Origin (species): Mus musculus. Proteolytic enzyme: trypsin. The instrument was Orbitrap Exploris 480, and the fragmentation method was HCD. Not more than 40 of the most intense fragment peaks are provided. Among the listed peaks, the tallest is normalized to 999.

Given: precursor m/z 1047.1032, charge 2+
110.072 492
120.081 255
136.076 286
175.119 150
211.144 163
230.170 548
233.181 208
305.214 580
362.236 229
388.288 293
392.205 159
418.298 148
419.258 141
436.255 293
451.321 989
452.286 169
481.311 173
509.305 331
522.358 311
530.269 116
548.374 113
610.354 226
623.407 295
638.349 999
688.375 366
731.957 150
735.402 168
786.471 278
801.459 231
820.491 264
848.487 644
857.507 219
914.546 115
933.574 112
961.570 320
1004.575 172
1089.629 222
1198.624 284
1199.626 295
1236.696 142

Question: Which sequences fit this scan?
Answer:
1. [TMTpro]-GFEPLIQFAYTAK[TMTpro] (confidence 0.99)

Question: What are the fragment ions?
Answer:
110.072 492 ?
120.081 255 immonium F
136.076 286 immonium Y
175.119 150 ?
211.144 163 int PL
230.170 548 ?
233.181 208 ?
305.214 580 intact tag
362.236 229 b1
388.288 293 ?
392.205 159 ?
418.298 148 ?
419.258 141 ?
436.255 293 ?
451.321 989 y1
452.286 169 int PLIQ
481.311 173 a2
509.305 331 b2
522.358 311 y2
530.269 116 ?
548.374 113 ?
610.354 226 a3
623.407 295 y3
638.349 999 b3
688.375 366 ?
731.957 150 ?
735.402 168 b4
786.471 278 y4
801.459 231 ?
820.491 264 a5
848.487 644 b5
857.507 219 y5
914.546 115 ?
933.574 112 a6
961.570 320 b6
1004.575 172 y6
1089.629 222 b7
1198.624 284 ?
1199.626 295 ?
1236.696 142 b8

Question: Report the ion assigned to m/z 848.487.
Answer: The annotation at m/z 848.487 is b5, which stands for the first 5 residues (GFEPL), charge 1+.

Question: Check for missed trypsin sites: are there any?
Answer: Zero missed sites.